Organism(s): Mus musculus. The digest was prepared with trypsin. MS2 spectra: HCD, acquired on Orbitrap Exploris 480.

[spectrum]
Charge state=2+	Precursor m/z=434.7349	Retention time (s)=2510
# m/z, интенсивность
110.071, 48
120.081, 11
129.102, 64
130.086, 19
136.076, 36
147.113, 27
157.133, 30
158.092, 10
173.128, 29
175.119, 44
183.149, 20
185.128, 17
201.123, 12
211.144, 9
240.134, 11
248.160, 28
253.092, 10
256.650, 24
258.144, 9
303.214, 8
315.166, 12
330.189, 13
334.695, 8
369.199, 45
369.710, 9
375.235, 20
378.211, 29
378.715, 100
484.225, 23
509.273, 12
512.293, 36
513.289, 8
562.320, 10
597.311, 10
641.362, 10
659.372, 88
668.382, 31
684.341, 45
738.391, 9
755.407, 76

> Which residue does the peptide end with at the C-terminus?
R (arginine).

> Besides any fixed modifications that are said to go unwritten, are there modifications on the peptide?
No.

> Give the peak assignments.
imm. H (110.071); a2 (157.133); y1-NH3 (158.092); y1 (175.119); b2 (185.128); y3 (369.199); y4 (484.225); y5 (597.311); y6 (684.341)

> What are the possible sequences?
LASLDGHR
Reliability: secure, 99%
Not ruled out: none

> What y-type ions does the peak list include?
y1, y3, y4, y5 and y6.

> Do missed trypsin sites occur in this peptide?
None present.

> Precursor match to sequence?
-1.2 ppm, based on a calculated m/z of 434.7354.